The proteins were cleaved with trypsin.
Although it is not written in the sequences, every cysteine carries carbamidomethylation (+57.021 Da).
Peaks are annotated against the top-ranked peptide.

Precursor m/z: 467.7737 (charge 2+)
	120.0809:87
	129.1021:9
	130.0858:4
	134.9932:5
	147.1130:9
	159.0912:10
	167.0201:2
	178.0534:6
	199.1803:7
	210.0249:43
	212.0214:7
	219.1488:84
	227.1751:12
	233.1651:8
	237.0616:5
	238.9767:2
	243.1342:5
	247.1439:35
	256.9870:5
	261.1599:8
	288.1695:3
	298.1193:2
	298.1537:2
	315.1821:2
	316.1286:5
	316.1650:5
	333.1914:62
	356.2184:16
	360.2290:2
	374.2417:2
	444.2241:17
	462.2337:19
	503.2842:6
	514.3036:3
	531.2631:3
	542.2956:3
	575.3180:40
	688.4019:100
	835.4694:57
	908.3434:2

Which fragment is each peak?
imm F at 120.0809, y1-H2O at 129.1021, y1-NH3 at 130.0858, y1 at 147.1130, imm W at 159.0912, internal LL-CO at 199.1803, a2 at 219.1488, internal LL at 227.1751, internal FL-CO at 233.1651, internal LE at 243.1342, b2 at 247.1439, internal FL at 261.1599, internal EW-H2O at 298.1193, y2-H2O at 315.1821, internal EW at 316.1286, y2-NH3 at 316.1650, y2 at 333.1914, internal LLE at 356.2184, b3 at 360.2290, internal FLL at 374.2417, y3-H2O at 444.2241, y3 at 462.2337, internal FLLE at 503.2842, internal LLEW at 542.2956, y4 at 575.3180, y5 at 688.4019, y6 at 835.4694

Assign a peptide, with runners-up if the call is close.
VFLLEWK (99%)

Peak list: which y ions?
y1, y2, y3, y4, y5 and y6.